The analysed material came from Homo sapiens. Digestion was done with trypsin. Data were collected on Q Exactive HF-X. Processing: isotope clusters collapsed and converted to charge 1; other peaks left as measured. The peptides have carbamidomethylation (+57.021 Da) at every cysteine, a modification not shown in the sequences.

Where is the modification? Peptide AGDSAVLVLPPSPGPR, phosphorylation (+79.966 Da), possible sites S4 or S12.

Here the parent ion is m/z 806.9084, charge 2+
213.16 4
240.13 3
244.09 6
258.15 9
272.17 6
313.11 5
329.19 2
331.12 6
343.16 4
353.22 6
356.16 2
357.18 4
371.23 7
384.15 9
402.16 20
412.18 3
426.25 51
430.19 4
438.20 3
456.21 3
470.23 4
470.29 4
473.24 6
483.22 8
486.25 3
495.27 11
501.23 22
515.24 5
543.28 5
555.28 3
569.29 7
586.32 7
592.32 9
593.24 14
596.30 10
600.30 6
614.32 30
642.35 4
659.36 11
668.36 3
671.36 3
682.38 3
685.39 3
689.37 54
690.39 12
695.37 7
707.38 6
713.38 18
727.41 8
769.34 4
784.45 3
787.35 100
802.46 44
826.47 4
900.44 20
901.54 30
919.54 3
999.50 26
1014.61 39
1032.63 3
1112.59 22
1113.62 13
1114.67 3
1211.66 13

The modification is on S12: AGDSAVLVLPPS[+79.9663]PGPR. Agreement with b7 at 614.32, y7 at 787.35 and y9 at 999.50 is found for S12 but not for S4.

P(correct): 0.99
Annotation: 213.16 = internal-VL, 240.13 = internal-SAV-H2O, 244.09 = b3, 258.15 = internal-SAV, 272.17 = y2, 313.11 = b4-H2O, 331.12 = b4, 371.23 = internal-SAVL, 384.15 = b5-H2O, 402.16 = b5, 426.25 = y4, 473.24 = a6, 483.22 = b6-H2O, 495.27 = y5-H3PO4, 501.23 = b6, 586.32 = a7, 592.32 = y6-H3PO4, 593.24 = y5, 596.30 = b7-H2O, 614.32 = b7, 685.39 = a8, 689.37 = y7-H3PO4, 695.37 = b8-H2O, 713.38 = b8, 769.34 = y7-H2O, 787.35 = y7, 802.46 = y8-H3PO4, 826.47 = b9, 900.44 = y8, 999.50 = y9, 1014.61 = y10-H3PO4, 1112.59 = y10, 1211.66 = y11